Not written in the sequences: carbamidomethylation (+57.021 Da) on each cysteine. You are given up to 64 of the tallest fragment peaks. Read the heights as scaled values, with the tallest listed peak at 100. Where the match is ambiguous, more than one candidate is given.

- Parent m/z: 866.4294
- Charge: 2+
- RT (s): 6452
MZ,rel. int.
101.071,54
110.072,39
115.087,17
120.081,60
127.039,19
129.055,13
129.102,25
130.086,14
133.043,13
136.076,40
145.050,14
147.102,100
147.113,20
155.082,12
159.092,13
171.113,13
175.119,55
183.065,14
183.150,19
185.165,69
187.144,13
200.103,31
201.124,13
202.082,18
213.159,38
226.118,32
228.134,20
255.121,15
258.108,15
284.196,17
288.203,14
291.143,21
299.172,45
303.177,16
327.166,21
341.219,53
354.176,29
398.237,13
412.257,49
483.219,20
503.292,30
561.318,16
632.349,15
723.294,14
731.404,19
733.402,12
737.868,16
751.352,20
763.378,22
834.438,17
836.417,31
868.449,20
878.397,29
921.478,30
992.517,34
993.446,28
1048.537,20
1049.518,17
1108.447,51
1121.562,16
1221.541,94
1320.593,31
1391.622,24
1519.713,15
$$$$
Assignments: 175.119 y1+ +R | 303.177 y2+ +Q | 503.292 y4+ +SL | 763.378 y6+ +ME | 878.397 y7+ +D | 993.446 y8+ +D | 1108.447 y9+ +D | 1221.541 y10+ +L | 1320.593 y11+ +V | 1391.622 y12+ +A | 1519.713 y13+ +Q | 213.159 b2+ +IV | 341.219 b3+ +Q | 412.257 b4+ +A | 751.352 y13-H2O++ | 185.165 a2+ | 284.196 int(AVL) | 299.172 int(VQA) | 398.237 int(VQAV) | 101.071 immonium Q
Top hit: IVQAVLDDDMESLQR (90%)
Mods: none
Molecular formula: C72H122N20O27S
Precursor mass error: -3.8 ppm
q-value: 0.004
Source protein: Ion transport domain-containing protein (CHLRE_10g420500v5, A0A2K3D953)
Position in protein: 289-303
Taxon: Chlamydomonas reinhardtii
Measured neutral mass: 1730.844 Da
Order not fixed by the main ion series: I1-V2, M10-E11, S12-L13

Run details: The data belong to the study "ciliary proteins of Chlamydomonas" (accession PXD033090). The biological source of the sample is Chlamydomonas reinhardtii. The sample: strain: 21gr (CC-1690, mt+); genotype: wild type; material: cilia. Proteins were digested with trypsin. Run on Q Exactive HF, fragmented with HCD.